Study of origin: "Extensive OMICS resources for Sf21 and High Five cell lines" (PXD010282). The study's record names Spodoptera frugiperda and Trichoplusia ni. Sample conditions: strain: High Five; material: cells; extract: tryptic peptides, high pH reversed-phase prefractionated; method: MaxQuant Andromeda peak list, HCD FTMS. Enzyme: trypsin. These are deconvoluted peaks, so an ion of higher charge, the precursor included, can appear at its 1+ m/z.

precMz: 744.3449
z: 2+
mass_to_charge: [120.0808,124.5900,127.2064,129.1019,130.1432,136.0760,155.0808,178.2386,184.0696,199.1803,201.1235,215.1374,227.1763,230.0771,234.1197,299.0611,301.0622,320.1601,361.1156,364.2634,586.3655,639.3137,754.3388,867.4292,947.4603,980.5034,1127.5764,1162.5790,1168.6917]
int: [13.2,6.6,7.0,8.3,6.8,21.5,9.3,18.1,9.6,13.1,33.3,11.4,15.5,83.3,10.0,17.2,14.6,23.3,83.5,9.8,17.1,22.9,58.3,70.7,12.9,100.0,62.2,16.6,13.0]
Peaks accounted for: imm(F) 120.0808, y1-18 129.1019, imm(Y) 136.0760, internal LL-28 199.1803, internal LL 227.1763, b2 230.0771, y6(2+) 320.1601, b3 361.1156, y6 639.3137, y7 754.3388, y8 867.4292, y9 980.5034, y10 1127.5764
Suggested sequence: NDMFLLDSGGQYK
ID confidence: high, 99%
Other contenders: nothing close
Monoisotopic mass: 1486.6762 Da | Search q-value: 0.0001 | Protein match: Xaa-Pro aminopeptidase ApepP isoform X1 (LOC113508972, A0A7E5X445) | Protein positions: 459-471 | Organism: Trichoplusia ni | Measured neutral mass: 1486.675 Da | Residues the ladder does not order: N1-D2, S8-K13